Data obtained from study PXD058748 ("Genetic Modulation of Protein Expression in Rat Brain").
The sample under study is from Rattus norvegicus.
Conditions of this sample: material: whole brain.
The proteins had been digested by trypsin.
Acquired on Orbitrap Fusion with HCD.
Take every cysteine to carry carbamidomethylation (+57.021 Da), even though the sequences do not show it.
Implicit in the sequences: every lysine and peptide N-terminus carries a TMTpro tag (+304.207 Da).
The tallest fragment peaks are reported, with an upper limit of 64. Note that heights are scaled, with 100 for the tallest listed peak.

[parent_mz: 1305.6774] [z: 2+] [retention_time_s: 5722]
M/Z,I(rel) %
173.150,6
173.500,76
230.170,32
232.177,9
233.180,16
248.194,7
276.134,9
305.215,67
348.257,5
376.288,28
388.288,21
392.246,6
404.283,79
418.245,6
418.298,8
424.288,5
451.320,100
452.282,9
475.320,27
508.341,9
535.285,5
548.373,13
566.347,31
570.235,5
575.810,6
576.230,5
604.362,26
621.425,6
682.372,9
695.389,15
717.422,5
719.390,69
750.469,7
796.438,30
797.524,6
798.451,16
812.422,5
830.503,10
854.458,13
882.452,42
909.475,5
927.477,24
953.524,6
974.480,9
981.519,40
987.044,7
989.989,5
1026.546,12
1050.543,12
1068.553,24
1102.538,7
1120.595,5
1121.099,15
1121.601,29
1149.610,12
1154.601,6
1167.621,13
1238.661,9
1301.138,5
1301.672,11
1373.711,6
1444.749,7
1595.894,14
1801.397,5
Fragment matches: 451.32 y1+; 566.35 y2+; 695.39 y3+; 796.44 y4+; 927.48 y5+; 1026.55 y6+; 1154.60 y7+; 1301.67 y8+; 404.28 b1+; 475.32 b2+; 604.36 b3+; 719.39 b4+; 882.45 b5+; 981.52 b6+; 1068.55 b7+; 1167.62 b8+; 1238.66 b9+; 909.48 y5-H2O+; 1050.54 b7-H2O+; 1149.61 b8-H2O+; 376.29 a1+; 854.46 a5+; 953.52 a6+; 276.13 internal FQ; 305.22 intact tag
Likeliest peptide: VAEDYVSVAAFQVMTEDK - 99%
Modified residues: only the fixed ones | Calculated monoisotopic mass: 2609.3544 Da | Precursor error: -5.4 ppm | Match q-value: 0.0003 | Protein match: Ras-related protein Rab-24 (Rab24, A6KAU5) | Protein positions: 168-185 | Neutral mass: 2609.340 Da | Order not fixed by the main ion series: none